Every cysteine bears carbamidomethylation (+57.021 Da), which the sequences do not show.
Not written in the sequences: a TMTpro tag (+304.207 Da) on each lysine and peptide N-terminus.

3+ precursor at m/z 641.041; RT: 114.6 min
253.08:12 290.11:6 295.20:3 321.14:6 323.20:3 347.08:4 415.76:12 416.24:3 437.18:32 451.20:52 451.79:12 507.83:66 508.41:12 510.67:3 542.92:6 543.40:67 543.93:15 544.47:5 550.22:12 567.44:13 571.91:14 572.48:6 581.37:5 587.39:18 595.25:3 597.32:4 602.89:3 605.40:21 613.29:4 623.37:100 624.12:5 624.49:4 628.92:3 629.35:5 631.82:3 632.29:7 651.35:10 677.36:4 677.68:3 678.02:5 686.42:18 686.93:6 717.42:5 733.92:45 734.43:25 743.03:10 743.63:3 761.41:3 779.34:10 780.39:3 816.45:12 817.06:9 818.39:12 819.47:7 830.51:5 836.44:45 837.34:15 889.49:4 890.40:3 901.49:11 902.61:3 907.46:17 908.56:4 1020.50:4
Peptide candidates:
1) VAEILALAGQTLFDR (confident)
Modifications: only the fixed ones
Formula: C81[13C]7H146N20[15N]2O25
Share of listed intensity explained: 53%
Cleavages seen: 10 of 14
Organism: Streptomyces formicae
Order not shown by the fragments: V1-I4, D14-R15
Fragment matches: {"y2": 290.11, "b5²⁺": 415.76, "y3": 437.18, "b7²⁺": 507.83, "y9²⁺": 510.67, "b8²⁺": 543.40, "y4": 550.22, "b9²⁺": 571.91, "y11²⁺": 602.89, "y5": 651.35, "b11²⁺": 686.42, "b4": 717.42, "b12-H2O²⁺": 733.92, "b12²⁺": 743.03, "y6-H2O": 761.41, "y6": 779.34, "y6 iso1": 780.39, "b13²⁺": 816.45, "y7-H2O": 818.39, "y7-H2O iso1": 819.47, "b5": 830.51, "y7": 836.44, "y7 iso1": 837.34, "b6": 901.49, "b6 iso1": 902.61, "y8": 907.46, "y8 iso1": 908.56, "y9": 1020.50}

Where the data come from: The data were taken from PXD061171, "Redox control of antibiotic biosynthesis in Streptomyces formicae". The sample was prepared from Streptomyces formicae. The sample: material: whole-cell biomass; medium: SFM agar; time: 5 days growth. Peptides were generated by digestion with trypsin. Note that the data were acquired on Orbitrap Eclipse with CID fragmentation. Fragment tolerance: 0.5 m/z.